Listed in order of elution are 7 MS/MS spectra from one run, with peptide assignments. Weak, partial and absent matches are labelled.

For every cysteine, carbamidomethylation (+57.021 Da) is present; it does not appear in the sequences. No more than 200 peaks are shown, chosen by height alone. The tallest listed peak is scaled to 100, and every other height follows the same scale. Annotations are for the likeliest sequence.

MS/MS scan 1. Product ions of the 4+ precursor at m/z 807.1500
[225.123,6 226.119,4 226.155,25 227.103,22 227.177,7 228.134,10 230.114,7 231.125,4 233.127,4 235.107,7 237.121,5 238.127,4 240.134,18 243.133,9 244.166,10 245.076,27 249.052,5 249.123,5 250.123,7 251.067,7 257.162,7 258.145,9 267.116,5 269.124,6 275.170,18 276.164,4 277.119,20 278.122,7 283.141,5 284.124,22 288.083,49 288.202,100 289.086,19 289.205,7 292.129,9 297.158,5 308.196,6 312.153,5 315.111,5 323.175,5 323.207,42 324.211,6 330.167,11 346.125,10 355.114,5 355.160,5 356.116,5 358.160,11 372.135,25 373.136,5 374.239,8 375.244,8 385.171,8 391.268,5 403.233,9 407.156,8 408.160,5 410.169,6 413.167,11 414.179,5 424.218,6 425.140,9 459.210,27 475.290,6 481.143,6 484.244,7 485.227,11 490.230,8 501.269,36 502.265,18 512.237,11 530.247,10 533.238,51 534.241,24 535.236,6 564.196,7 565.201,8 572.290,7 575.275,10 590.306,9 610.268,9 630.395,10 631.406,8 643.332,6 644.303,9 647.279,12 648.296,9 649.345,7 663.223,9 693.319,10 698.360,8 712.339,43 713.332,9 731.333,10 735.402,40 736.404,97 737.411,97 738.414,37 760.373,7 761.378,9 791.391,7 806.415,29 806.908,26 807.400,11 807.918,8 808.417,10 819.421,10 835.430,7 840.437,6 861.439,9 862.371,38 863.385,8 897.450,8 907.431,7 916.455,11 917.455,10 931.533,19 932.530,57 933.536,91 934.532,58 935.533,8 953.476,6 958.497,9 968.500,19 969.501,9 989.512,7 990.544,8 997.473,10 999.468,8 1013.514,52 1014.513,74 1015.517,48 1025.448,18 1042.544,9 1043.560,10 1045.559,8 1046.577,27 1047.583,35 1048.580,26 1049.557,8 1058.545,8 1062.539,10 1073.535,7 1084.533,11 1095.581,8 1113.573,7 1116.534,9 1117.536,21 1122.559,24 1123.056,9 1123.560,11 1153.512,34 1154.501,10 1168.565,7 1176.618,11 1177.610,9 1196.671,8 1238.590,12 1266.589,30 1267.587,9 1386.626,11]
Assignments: y2+ at 288.202, y3+ at 403.233, y5+ at 575.275, y6+ at 712.339, y7+ at 840.437, y8+ at 897.450, y9+ at 968.500, b6+ at 644.303, b7+ at 731.333, b8+ at 862.371, b9+ at 1025.448, b10+ at 1153.512, b11+ at 1266.589, y14-NH3++ at 761.378, y16-NH3++ at 907.431, b7-H2O+ at 713.332, a11+ at 1238.590, y2+ isotope at 289.205, y9+ isotope at 969.501, b11+ isotope at 1267.587
Peptide matches: {"SRAEAESMYQIKYEELQSLAGKHGDDLR via the M+1 peak": "strong"}
Calculated monoisotopic mass: 3223.5568 Da
Explained intensity: 16%
Protein: Keratin, type II cytoskeletal 8 (KRT8, P05787)
Protein positions: 274-301

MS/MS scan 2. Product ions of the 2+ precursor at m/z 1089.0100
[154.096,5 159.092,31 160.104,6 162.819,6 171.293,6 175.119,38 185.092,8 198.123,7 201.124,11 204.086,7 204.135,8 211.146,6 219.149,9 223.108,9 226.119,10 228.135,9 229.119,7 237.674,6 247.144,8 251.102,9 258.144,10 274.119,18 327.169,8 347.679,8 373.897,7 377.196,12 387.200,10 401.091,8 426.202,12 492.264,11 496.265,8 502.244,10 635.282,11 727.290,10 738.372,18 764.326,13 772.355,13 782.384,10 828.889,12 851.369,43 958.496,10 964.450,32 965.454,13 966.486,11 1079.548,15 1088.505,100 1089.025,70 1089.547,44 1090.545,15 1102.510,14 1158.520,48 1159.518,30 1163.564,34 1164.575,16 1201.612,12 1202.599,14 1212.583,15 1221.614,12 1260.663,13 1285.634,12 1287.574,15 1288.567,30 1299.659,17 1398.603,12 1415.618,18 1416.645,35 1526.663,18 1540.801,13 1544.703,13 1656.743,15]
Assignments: y1+ at 175.119, y3+ at 377.196, y5+ at 635.282, y6+ at 764.326, y7+ at 851.369, y8+ at 964.450, y10+ at 1158.520, y11+ at 1287.574, y12+ at 1415.618, y13++ at 772.355, y14+ at 1656.743, y14++ at 828.889, b2+ at 247.144, b10+ at 1212.583, y12-NH3+ at 1398.603, y13-NH3+ at 1526.663, b4-H2O+ at 502.244, a2+ at 219.149, precursor++ at 1088.505, internal LS at 201.124, internal SW at 274.119, internal SWL at 387.200, Imm-W at 159.092, y8+ isotope at 965.454, y10+ isotope at 1159.518, y11+ isotope at 1288.567
Peptide matches: {"VFSWLQQEGHLSEEEMAR via the M+1 peak": "strong"}
Calculated monoisotopic mass: 2175.0055 Da
Explained intensity: 50%
Protein: Trifunctional purine biosynthetic protein adenosine-3 (GART, P22102)
Protein positions: 712-729

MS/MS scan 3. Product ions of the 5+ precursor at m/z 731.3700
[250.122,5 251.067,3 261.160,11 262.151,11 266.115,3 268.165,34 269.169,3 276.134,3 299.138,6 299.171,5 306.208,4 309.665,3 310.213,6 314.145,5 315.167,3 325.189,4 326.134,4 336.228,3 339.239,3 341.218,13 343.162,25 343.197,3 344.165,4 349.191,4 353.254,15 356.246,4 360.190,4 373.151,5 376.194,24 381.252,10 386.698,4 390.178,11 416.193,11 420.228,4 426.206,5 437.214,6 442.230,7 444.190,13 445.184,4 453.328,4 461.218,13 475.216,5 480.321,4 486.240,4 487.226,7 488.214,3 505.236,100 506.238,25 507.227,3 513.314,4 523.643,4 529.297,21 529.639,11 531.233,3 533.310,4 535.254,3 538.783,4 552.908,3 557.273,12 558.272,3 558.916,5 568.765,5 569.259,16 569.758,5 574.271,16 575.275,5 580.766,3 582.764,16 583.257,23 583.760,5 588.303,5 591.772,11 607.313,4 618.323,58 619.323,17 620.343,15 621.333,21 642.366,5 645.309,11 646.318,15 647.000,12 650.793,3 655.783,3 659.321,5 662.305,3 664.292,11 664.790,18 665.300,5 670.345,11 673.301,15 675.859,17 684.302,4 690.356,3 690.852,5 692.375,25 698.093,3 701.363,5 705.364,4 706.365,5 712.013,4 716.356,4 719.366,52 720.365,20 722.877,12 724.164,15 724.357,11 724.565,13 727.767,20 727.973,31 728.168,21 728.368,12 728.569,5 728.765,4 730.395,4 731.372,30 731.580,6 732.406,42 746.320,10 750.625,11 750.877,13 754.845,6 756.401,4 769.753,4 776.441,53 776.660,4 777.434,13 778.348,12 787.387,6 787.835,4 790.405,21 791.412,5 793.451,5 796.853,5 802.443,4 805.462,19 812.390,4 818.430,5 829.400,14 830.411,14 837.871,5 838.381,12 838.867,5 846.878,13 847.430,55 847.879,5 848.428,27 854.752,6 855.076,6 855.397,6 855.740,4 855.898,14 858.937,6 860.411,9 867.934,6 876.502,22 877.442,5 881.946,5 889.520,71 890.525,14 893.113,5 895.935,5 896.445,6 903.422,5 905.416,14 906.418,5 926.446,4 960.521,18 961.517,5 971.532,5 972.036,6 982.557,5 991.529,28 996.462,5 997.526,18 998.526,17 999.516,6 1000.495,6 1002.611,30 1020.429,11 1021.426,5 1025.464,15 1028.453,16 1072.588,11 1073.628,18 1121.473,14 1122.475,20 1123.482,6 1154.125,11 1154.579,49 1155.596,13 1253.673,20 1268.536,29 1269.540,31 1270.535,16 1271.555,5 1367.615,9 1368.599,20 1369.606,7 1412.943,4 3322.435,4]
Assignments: y2+ at 262.151, y3+ at 376.194, y4+ at 505.236, y5+ at 618.323, y5++ at 309.665, y6+ at 719.366, y6++ at 360.190, y7+ at 790.405, y8+ at 847.430, y9+ at 960.521, y14++ at 793.451, y14+++ at 529.297, y17++ at 971.532, y19++ at 1072.588, y20++ at 1154.125, y20+++ at 769.753, b5+ at 437.214, b11++ at 591.772, b12++ at 673.301, b13++ at 754.845, b22+++ at 860.411, y4-H2O+ at 487.226, y4-NH3+ at 488.214, y6-H2O+ at 701.363, y7-H2O++ at 386.698, b3-NH3+ at 266.115, b6-NH3+ at 507.227, b8-NH3+ at 778.348, b10-NH3+ at 1028.453, b11-H2O++ at 582.764, b11-NH3++ at 583.257, b12-H2O++ at 664.292, b12-NH3++ at 664.790, b13-NH3++ at 746.320, b14-NH3++ at 796.853, b15-H2O++ at 846.878, b16-H2O++ at 903.422, b18-NH3++ at 1025.464, precursor-NH3^5 at 727.767, internal TIQ-H2O at 325.189, internal TIQ at 343.197, internal LRDK at 513.314, y4+ isotope at 506.238, b11-NH3++ isotope at 583.760, y5+ isotope at 619.323, y6+ isotope at 720.365, precursor-NH3^5 isotope at 727.973, precursor-NH3^5 2nd isotope at 728.168, precursor-NH3^5 3rd isotope at 728.368, y7+ isotope at 791.412, y8+ isotope at 848.428, y9+ isotope at 961.517, y17++ isotope at 972.036
Peptide matches: {"QGPGPSRDYSHYYTTIQDLRDKILGATIENSR via the M+1 peak": "strong"}
Calculated monoisotopic mass: 3650.8077 Da
Explained intensity: 36%
Protein: Keratin, type I cytoskeletal 19 (KRT19, P08727)
Protein positions: 119-150

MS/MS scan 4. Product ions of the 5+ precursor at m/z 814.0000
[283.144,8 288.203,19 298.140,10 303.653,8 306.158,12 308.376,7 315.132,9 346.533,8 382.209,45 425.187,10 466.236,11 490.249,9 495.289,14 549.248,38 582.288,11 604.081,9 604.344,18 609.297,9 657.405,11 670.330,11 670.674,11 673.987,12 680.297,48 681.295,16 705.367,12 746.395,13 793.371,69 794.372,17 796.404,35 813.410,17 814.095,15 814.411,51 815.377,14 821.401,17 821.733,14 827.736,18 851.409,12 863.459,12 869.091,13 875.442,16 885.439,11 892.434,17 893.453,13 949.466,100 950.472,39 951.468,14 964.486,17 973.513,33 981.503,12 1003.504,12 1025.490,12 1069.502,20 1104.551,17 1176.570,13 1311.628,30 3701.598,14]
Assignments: y2+ at 306.158, y4+ at 549.248, y5+ at 680.297, y6+ at 793.371, y7+ at 892.434, y8+ at 949.466, y16++ at 851.409, b24++ at 1311.628, y8-H2O++ at 466.236, y5+ isotope at 681.295, y6+ isotope at 794.372, y8+ isotope at 950.472, y8+ 2nd isotope at 951.468
Peptide matches: {"EHQEEVDGLHKHLGNTVNVEVDAAPGLN(+0.98)LGVIMNEMR": "very weak", "EHQEEVDGLHKHLGNTVNVEVDAAPGLNLGVIMNEMR via the M+1 peak": "very weak", "EHQEEVDGLHKHLGN(+0.98)TVNVEVDAAPGLNLGVIMNEMR": "very weak", "EHQEEVDGLHKHLGNTVN(+0.98)VEVDAAPGLNLGVIMNEMR": "very weak"}

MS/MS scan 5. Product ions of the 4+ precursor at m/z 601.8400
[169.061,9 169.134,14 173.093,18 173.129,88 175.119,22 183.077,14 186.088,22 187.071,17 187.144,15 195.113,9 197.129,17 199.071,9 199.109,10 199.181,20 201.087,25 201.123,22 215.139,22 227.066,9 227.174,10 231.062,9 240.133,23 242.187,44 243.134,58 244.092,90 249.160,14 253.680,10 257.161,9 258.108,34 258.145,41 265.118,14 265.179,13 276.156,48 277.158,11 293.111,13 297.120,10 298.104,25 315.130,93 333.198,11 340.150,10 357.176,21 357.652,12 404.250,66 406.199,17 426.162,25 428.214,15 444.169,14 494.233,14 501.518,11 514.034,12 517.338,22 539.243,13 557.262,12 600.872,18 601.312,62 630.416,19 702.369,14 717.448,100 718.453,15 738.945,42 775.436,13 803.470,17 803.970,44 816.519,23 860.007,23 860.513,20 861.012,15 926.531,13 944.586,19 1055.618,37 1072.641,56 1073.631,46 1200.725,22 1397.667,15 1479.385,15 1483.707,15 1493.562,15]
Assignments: y2+ at 276.156, y3+ at 404.250, y4+ at 517.338, y5+ at 630.416, y6+ at 717.448, y7+ at 816.519, y8+ at 944.586, y9+ at 1072.641, y10+ at 1200.725, y12++ at 738.945, y13++ at 803.470, y14++ at 860.007, y18++ at 1073.631, b3+ at 258.108, b5+ at 444.169, y2-H2O+ at 258.145, y9-NH3+ at 1055.618, b5-H2O+ at 426.162, internal ADQ at 315.130, internal DQI at 357.176, internal IEY at 406.199, internal ADQI at 428.214, y2+ isotope at 277.158, y6+ isotope at 718.453, y13++ isotope at 803.970, y14++ isotope at 860.513, y14++ 2nd isotope at 861.012
Peptide matches: {"GAEADQIIEYLKQQVSLLKEK via the M+1 peak": "strong"}
Calculated monoisotopic mass: 2402.3057 Da
Explained intensity: 48%
Protein: Aminoacyl tRNA synthase complex-interacting multifunctional protein 1 (AIMP1, Q12904)
Protein positions: 15-35

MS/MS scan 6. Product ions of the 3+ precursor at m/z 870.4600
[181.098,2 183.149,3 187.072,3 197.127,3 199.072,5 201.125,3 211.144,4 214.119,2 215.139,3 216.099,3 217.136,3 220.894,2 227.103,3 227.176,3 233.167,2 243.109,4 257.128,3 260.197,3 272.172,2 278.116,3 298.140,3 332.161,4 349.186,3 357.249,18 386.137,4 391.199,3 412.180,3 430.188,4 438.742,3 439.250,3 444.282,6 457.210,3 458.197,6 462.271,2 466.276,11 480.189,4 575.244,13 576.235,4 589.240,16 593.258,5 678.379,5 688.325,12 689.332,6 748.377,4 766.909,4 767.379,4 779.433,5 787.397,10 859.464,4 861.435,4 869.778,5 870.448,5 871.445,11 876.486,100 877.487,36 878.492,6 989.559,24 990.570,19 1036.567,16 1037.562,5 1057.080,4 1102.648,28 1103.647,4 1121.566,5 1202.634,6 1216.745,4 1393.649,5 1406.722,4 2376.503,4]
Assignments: y2+ at 260.197, y3+ at 357.249, y4+ at 444.282, y6+ at 678.379, y7+ at 779.433, y8+ at 876.486, y8++ at 438.742, y9+ at 989.559, y10+ at 1102.648, b4+ at 430.188, b5+ at 593.258, b12+ at 1393.649, y8-NH3+ at 859.464, b2-H2O+ at 199.072, b3-H2O+ at 298.140, b4-H2O+ at 412.180, b5-H2O+ at 575.244, b5-NH3+ at 576.235, b6-H2O+ at 688.325, b7-H2O+ at 787.397, internal IP-CO at 183.149, internal IP at 211.144, internal VN at 214.119, internal SQ at 216.099, internal LL at 227.176, internal QN at 243.109, internal NY at 278.116, internal FSP at 332.161, internal NYL at 391.199, internal SQQN at 458.197, b6-H2O+ isotope at 689.332, y8+ isotope at 877.487, y8+ 2nd isotope at 878.492, y9+ isotope at 990.570, y10+ isotope at 1103.647
Peptide matches: {"ESVNYLVSQQNMLLIPTSFSPLK via the M+1 peak": "moderate", "ESVNYLVSQQN(+0.98)MLLIPTSFSPLK": "very weak", "ESVNYLVSQQ(+0.98)NMLLIPTSFSPLK": "very weak", "ESVNYLVSQ(+0.98)QNMLLIPTSFSPLK": "very weak"}
Protein: Protein NipSnap homolog 3A (NIPSNAP3A, Q9UFN0)
Protein positions: 225-247

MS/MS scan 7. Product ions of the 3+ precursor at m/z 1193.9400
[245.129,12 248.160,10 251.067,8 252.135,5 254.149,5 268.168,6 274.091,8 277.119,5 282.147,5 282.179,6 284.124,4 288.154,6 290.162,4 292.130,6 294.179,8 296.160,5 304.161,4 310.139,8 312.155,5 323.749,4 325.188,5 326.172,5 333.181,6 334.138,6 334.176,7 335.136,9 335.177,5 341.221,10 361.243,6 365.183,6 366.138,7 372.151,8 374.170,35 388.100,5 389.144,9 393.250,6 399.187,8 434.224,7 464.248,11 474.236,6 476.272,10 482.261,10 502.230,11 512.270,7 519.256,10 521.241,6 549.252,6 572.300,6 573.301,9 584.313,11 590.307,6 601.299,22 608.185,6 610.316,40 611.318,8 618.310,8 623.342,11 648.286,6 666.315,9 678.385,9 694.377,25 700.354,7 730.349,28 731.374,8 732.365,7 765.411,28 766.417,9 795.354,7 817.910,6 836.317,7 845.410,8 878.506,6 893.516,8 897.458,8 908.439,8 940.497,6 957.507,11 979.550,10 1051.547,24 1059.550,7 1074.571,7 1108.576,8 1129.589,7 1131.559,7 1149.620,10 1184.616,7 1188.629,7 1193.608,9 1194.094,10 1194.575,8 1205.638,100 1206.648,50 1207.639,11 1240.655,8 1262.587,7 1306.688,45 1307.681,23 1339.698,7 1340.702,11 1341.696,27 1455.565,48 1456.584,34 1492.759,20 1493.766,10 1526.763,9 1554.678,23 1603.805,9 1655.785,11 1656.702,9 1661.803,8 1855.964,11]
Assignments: y2+ at 248.160, y3+ at 361.243, y4+ at 476.272, y5+ at 623.342, y6+ at 694.377, y7+ at 765.411, y8+ at 878.506, y9+ at 979.550, y10+ at 1108.576, y11+ at 1205.638, y12+ at 1306.688, y13+ at 1492.759, y19++ at 1051.547, b5+ at 519.256, b9+ at 957.507, y11-NH3+ at 1188.629, y14-NH3+ at 1603.805, b4-NH3+ at 389.144, b5-NH3+ at 502.230, b6-NH3+ at 601.299, b7-NH3+ at 730.349, b11-NH3+ at 1184.616, precursor+++ at 1193.608, internal TSV at 288.154, internal PPT at 296.160, internal VEP at 326.172, internal AFD at 334.138, internal YGL at 334.176, internal NYG at 335.136, internal PFE at 374.170, internal PPTSV at 482.261, internal PETLA at 512.270, internal PFEF at 521.241, internal PPTSVQ at 610.316, internal PIPFEF at 731.374, internal PPTSVQ isotope at 611.318, y7+ isotope at 766.417, y11+ isotope at 1206.648, y12+ isotope at 1307.681, y13+ isotope at 1493.766
Peptide matches: {"ANYGLVEPIPFEFPPTSVQWTPETLAAFDLTK via the M+1 peak": "moderate", "AN(+0.98)YGLVEPIPFEFPPTSVQWTPETLAAFDLTK": "very weak"}
The extra dalton could be deamidation or an isotope peak.
Protein: BRO1 domain-containing protein BROX (BROX, Q5VW32)
Protein positions: 346-377

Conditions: The sample analysed here came from Homo sapiens. The sample: material: colon mucosa biopsy (sigmoid); clinical group: ulcerative colitis (non-inflamed tissue); method: nanoLC C18, Q Exactive Plus, positive DDA, label-free. Enzyme: trypsin. Frag. method: HCD.